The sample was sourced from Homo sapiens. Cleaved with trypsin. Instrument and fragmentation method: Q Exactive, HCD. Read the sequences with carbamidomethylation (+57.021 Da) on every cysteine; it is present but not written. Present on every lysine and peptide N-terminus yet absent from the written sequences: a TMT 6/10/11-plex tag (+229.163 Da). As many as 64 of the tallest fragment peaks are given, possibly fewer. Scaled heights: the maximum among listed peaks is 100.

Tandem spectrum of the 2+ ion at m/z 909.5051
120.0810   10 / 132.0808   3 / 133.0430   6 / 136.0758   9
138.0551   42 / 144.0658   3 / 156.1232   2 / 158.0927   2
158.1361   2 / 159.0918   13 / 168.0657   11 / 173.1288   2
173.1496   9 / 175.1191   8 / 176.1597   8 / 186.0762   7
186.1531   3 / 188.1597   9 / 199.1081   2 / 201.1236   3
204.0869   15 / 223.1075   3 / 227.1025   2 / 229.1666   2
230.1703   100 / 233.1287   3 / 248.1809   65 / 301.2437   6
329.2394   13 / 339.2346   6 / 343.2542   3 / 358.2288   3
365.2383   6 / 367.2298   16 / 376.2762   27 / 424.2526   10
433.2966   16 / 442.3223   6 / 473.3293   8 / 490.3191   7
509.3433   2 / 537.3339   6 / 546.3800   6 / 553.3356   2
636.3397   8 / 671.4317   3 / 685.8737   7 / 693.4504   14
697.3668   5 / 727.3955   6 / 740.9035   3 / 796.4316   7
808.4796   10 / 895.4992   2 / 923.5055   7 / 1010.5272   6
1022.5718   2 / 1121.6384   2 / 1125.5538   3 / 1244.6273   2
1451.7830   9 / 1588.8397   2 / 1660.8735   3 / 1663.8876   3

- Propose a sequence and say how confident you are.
  * HGICVVDDFLGK (confidence 99%)

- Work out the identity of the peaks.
  230.1703: tag ion
376.2762: y1
367.2298: b1
433.2966: y2
693.4504: y4
808.4796: y5
424.2526: b2
120.0810: imm(F)
1451.7830: y11
923.5055: y6
796.4316: b5
133.0430: imm(C(cam))
1010.5272: b7
546.3800: y3
537.3339: b3
339.2346: a1
697.3668: b4
1125.5538: b8
1022.5718: y7
895.4992: b6
1121.6384: y8
509.3433: a3

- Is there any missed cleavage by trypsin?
  The peptide contains none.

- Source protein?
  Egl nine homolog 1 (EGLN1, Q9GZT9), residues 205 to 216.

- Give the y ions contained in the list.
  y1, y2, y3, y4, y5, y6, y7, y8 and y11.

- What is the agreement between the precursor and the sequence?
  Error +2.5 ppm vs. calculated m/z 909.5028.